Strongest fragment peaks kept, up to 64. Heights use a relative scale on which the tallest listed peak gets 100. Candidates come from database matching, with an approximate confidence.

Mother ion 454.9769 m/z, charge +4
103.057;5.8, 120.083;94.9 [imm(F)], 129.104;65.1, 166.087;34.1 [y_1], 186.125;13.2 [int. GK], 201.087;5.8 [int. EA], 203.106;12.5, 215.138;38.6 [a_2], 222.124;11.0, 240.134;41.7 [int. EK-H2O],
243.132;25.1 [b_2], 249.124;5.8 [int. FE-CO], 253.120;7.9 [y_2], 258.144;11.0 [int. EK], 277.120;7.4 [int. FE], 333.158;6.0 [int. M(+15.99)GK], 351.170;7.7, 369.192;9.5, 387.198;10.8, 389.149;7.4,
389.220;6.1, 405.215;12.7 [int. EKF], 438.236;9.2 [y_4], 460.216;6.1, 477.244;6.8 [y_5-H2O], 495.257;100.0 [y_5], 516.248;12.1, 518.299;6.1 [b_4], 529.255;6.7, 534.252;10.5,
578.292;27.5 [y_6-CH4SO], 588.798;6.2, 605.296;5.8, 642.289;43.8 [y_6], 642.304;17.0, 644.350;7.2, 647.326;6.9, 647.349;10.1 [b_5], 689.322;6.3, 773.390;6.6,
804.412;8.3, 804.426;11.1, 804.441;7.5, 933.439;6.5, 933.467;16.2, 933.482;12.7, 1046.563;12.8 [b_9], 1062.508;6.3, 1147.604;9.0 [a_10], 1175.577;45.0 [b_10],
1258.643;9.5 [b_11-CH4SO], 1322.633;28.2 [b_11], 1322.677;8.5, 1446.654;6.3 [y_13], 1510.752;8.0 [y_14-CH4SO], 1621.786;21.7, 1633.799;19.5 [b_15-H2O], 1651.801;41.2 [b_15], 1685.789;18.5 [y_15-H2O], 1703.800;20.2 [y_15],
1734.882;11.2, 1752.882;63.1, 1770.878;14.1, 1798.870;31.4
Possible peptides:
#1 IEKFEKEAAEM(+15.99)GKGSF: 0.99
Modified residues: oxidation on M11
Formula: C80H125N19O27S
Monoisotopic mass: 1815.8713 Da
Precursor error: +4.0 ppm
Share of listed intensity explained: 62%
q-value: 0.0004
Precursor neutral mass: 1815.878 Da

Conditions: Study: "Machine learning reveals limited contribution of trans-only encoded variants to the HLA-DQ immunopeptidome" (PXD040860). Species: Homo sapiens. Experimental condition: run type: fraction series; strain: IHW09090; material: HLA-homozygous B lymphoblastoid cells; medium: RPMI with 15% fetal bovine serum and sodium pyruvate; extract: HLA-DQ-bound peptides (SPVL3 antibody affinity eluate); fraction: RP-HPLC fraction 20. The experiment did not involve protease digestion of the sample. Acquisition was done on TripleTOF 5600.